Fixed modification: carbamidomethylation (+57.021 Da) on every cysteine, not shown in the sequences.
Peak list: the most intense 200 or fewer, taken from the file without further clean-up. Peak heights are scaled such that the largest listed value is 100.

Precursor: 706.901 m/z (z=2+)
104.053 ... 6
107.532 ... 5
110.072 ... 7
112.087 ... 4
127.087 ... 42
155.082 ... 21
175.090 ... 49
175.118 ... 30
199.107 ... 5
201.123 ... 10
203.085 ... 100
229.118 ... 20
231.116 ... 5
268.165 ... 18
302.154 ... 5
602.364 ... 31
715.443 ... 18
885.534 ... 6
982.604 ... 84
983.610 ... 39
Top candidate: AMVEPGLITAAALR
Match confidence: high, 90%
PTMs: none
Elemental formula: C62H109N17O18S
Theoretical neutral mass: 1411.7857 Da
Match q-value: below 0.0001
Neutral mass: 1411.787 Da
Order not fixed by the main ion series: A1-M2, P5-L7, T9-L13
Peak annotations: 104.053 [immonium M]; 112.087 [immonium R-17]; 127.087 [int(PG-28)]; 155.082 [int(PG)]; 175.090 [a2]; 175.118 [y1]; 201.123 [int(VE-28)]; 203.085 [b2]; 229.118 [int(VE)]; 231.116 [int(MV)]; 268.165 [int(PGL)]; 302.154 [b3]; 602.364 [y6]; 715.443 [y7]; 982.604 [y10]; 983.610 [y10 iso1]

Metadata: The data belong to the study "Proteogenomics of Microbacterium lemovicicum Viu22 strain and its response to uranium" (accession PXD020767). The sample material stems from Microbacterium sp. LEw-1055. Experimental condition: strain: Viu22. Proteins were digested with trypsin. Analysis was carried out on Q Exactive HF.